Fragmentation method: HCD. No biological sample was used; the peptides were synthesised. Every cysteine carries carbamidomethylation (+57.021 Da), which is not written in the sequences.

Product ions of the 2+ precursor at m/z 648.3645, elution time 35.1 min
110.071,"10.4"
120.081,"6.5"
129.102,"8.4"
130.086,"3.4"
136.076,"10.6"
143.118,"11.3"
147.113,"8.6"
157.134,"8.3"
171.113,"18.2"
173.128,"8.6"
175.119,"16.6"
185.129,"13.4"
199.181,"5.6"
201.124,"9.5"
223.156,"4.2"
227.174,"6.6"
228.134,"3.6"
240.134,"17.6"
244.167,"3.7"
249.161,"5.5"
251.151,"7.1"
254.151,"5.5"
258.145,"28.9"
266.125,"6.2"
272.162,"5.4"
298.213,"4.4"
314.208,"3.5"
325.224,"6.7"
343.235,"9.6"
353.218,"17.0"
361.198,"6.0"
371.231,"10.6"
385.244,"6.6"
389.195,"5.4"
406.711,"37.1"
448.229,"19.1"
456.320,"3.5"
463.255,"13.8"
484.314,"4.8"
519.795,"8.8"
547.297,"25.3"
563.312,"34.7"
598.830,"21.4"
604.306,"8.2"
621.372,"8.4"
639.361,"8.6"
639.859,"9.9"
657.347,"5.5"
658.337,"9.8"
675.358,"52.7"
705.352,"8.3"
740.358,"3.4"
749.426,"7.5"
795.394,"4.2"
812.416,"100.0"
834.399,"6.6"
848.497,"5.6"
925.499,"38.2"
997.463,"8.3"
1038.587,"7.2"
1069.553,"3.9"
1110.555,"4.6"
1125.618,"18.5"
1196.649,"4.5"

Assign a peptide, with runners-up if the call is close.
VASLLHQVSWR - firm

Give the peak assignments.
H immonium at 110.071, a2 at 143.118, b2 at 171.113, int SL-CO at 173.128, y1 at 175.119, int LL-CO at 199.181, int SL at 201.124, int LH-CO at 223.156, int LL at 227.174, int QV at 228.134, b3-H2O at 240.134, int LH at 251.151, int ASL-H2O at 254.151, b3 at 258.145, int HQ at 266.125, int ASL at 272.162, int SLL at 314.208, a4 at 343.235, b4-H2O at 353.218, y2 at 361.198, b4 at 371.231, int ASLL at 385.244, y6 2+ at 406.711, y3 at 448.229, a5 at 456.320, y7 2+ at 463.255, b5 at 484.314, y8 2+ at 519.795, y4 at 547.297, y9 2+ at 563.312, y10 2+ at 598.830, b6 at 621.372, prec-H2O 2+ at 639.361, prec-H2O 2+ isotope at 639.859, y5-H2O at 657.347, y5-NH3 at 658.337, y5 at 675.358, b7 at 749.426, y6-NH3 at 795.394, y6 at 812.416, b8 at 848.497, y7 at 925.499, y8 at 1038.587, y9 at 1125.618, y10 at 1196.649

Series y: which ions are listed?
y1, y2, y3, y4, y5, y6, y7, y8, y9 and y10.